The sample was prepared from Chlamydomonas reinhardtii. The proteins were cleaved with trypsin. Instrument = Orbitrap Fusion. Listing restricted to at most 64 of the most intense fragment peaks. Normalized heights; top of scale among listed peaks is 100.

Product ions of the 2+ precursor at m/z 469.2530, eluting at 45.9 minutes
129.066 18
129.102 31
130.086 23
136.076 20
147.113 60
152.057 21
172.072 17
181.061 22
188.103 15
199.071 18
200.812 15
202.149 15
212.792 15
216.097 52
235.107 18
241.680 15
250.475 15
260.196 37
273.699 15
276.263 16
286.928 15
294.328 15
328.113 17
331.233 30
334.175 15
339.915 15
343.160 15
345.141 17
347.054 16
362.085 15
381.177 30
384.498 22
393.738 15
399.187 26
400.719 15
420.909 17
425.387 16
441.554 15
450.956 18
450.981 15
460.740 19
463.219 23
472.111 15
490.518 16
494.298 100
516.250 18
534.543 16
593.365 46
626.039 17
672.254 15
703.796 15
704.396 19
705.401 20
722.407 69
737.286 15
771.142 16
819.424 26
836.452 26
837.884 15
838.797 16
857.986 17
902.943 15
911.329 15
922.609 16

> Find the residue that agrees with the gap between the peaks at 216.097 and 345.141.
Between the peaks lies a gap of 129.044, matching glutamate (E), for which the residue mass is 129.043.

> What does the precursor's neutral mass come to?
The value is 936.491 Da, the product of (m/z − 1.00728) and 2.

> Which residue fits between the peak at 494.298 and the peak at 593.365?
A residue mass of 99.068, that of valine (V), matches the observed gap of 99.067.

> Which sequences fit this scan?
#1 TNEVYALK	99%

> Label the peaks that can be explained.
494.298 y4, 722.407 y6, 147.113 y1, 216.097 b2, 593.365 y5, 260.196 y2, 129.102 y1-H2O, 331.233 y3, 836.452 y7, 819.424 y7-NH3, 463.219 EVYA internal, 130.086 y1-NH3, 136.076 Y immonium, 704.396 y6-H2O, 460.740 precursor-NH3++, 199.071 b2-NH3, 235.107 YA internal, 328.113 b3-NH3, 345.141 b3, 334.175 VYA internal, 343.160 NEV internal, 188.103 a2

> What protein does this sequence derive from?
cGMP-dependent protein kinase (CPKG1, Q695H0), residues 725 to 732.

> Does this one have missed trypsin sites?
No missed cleavages.

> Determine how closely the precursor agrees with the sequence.
The calculated value is m/z 469.2531, and the resulting error is -0.2 ppm.